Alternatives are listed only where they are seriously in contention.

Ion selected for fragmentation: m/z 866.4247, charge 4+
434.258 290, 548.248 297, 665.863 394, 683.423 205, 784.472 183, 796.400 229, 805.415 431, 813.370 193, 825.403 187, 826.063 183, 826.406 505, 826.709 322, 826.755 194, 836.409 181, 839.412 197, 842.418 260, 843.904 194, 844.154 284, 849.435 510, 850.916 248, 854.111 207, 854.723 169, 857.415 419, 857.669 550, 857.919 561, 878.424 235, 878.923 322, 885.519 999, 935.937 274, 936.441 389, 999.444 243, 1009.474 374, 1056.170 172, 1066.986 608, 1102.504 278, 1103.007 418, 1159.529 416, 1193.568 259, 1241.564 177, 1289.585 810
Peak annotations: b8-H2O 2+ at 434.258 | b12 2+ at 665.863 | b6 at 683.423 | b7 at 784.472 | y15 2+ at 878.424 | y15 2+ 13C at 878.923 | b8 at 885.519 | y16 2+ at 935.937 | y16 2+ 13C at 936.441 | y17 2+ at 1009.474 | y18 2+ at 1066.986 | y19 2+ at 1102.504 | y19 2+ 13C at 1103.007 | y20 2+ at 1159.529 | y22 2+ at 1289.585
Plausible peptides:
1) RLNLSVTTPYNADFDGDEM[Oxidation]NLHLPQSLETR [probable]
Formula: C148H232N42O52S | Matched intensity: 46% | Bonds covered: 9 of 29 | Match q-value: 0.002 | Stretches of unproven order: R1-V6, P9-Y10, G16-R30

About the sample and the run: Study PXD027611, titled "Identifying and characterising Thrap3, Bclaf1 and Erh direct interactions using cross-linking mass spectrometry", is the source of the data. The analysed material came from Mus musculus. Conditions of this sample: strain: mouse embryonic stem cells; material: nuclear extract; treatment: DSSO cross-linking; extract: anti-ARID1A immunoprecipitation, high-pH reversed-phase fractionated. The peptides result from digestion with trypsin. Setup: Orbitrap Fusion Lumos, CID.